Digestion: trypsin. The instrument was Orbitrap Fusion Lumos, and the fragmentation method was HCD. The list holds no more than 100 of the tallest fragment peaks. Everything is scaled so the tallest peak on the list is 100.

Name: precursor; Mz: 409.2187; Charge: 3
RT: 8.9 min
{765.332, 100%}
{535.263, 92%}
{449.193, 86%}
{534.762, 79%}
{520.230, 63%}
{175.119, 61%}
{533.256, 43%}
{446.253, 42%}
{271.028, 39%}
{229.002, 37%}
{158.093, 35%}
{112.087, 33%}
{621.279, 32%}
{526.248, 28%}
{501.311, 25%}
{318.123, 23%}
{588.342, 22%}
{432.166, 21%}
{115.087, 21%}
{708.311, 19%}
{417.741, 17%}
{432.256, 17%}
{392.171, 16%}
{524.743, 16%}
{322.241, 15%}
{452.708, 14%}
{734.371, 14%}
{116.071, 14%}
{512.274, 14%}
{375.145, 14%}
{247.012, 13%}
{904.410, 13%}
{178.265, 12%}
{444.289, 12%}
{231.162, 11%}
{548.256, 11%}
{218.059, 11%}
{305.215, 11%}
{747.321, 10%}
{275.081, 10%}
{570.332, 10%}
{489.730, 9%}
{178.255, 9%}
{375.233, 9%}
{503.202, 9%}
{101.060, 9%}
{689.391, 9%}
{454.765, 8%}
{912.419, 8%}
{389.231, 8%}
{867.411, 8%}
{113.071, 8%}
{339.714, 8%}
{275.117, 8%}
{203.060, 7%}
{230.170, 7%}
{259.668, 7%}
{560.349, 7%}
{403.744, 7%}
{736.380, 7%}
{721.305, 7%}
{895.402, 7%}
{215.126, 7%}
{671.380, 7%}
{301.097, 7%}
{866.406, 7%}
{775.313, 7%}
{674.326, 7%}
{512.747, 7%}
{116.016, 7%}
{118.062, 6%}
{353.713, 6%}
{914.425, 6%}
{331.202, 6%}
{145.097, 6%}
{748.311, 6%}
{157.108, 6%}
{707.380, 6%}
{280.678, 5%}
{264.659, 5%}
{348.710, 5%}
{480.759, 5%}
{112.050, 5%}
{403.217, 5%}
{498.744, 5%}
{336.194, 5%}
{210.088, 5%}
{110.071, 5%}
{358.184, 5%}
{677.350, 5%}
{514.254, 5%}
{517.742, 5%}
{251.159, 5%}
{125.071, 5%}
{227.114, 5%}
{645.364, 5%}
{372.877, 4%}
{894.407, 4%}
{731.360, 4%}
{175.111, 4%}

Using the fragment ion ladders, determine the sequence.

With m/z 409.2187 and charge 3+, the precursor has a neutral mass of 1224.634 Da.

y series, C-terminal end first, starting from the mass of water plus a proton (19.018):
y1 175.119: +156.101 = R
y3 392.171: +217.052 = a gap that could be C(+57.02) + G
y4 449.193: +57.022 = G
y5 520.230: +71.037 = A
y6 621.279: +101.049 = T
y7 708.311: +87.032 = S
y8 765.332: +57.021 = G
Remainder from the last y ion to MH+: 460.31 = R with the terminal +304.21

What the steps support is [+304.2071]-RGSTAG[217.052]R; they leave the rest open.

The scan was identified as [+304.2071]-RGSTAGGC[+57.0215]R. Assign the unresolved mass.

217.052 = GC[+57.0215] (calculated 217.052)
Whole peptide: calculated 1224.632 Da, measured 1224.634.

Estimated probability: 99%
Marked peaks: 112.087 = imm. R-NH3 | 157.108 = y1-H2O+ | 158.093 = y1-NH3+ | 175.119 = y1+ | 218.059 = int. GC[+57.0215] | 231.162 = b1++ | 251.159 = b2-NH3++ | 275.081 = int. GGC[+57.0215] | 305.215 = tag ion | 318.123 = y2-NH3+ | 353.713 = b4++ | 375.145 = y3-NH3+ | 389.231 = b5++ | 392.171 = y3+ | 403.217 = p-H2O+++ | 417.741 = b6++ | 432.166 = y4-NH3+ | 446.253 = b7++ | 449.193 = y4+ | 501.311 = b2-NH3+ | 503.202 = y5-NH3+ | 520.230 = y5+ | 588.342 = b3-NH3+ | 621.279 = y6+ | 689.391 = b4-NH3+ | 708.311 = y7+ | 747.321 = y8-H2O+ | 748.311 = y8-NH3+ | 765.332 = y8+